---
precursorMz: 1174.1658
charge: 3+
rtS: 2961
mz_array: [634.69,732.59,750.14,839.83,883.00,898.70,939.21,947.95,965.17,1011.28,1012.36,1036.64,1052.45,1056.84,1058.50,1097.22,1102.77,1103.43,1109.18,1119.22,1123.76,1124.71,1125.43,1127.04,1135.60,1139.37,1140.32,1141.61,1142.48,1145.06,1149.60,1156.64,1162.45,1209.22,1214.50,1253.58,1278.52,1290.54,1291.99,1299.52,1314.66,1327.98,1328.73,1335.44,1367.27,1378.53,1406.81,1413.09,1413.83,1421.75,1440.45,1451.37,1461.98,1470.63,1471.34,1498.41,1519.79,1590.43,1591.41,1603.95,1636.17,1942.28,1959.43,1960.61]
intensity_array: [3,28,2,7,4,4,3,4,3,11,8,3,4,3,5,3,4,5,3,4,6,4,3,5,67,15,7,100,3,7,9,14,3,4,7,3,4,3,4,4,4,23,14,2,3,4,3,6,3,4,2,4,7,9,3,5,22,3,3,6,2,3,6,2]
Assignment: VIQATTHFLQKPVPGFEEC[+57.0215]EDEVTS[+79.9663]DPAT[+79.9663]D, medium; or VIQATTHFLQKPVPGFEEC[+57.0215]EDEVT[+79.9663]SDPAT[+79.9663]D, very low
Localization is not certain.
Species: Mus musculus
Identified fragments for the first candidate:
| m/z | ion |
|---|---|
| 732.59 | b13++ |
| 883.00 | b16++ |
| 965.17 | y8 |
| 1011.28 | b9 |
| 1012.36 | b9 13C |
| 1135.60 | y29-NH3+++ or y29-H2O+++ |
| 1139.37 | b10 |
| 1140.32 | b10 13C |
| 1141.61 | parent-H3PO4+++ |
| 1156.64 | b20++ |
| 1209.22 | y10 |
| 1278.52 | b22++ |
| 1327.98 | b23++ |
| 1378.53 | b24++ |
| 1413.09 | b25-H3PO4++ |
| 1461.98 | b25++ |
| 1470.63 | b26-H3PO4++ |
| 1498.41 | y12 |
| 1519.79 | b26++ |
| 1590.43 | y27++ |
| 1959.43 | y17-H3PO4 |

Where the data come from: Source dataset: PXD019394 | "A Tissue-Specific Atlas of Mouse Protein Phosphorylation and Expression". Taxon: Mus musculus. Recorded for this sample: run type: fraction series; material: testis; extract: phosphopeptides, SCX-IMAC enrichment; fraction: 9. Digestion of the proteins employed trypsin. The measurements used LTQ Orbitrap as the mass spectrometer and CID for fragmentation. MS2 resolution: low (0.5 m/z tolerance).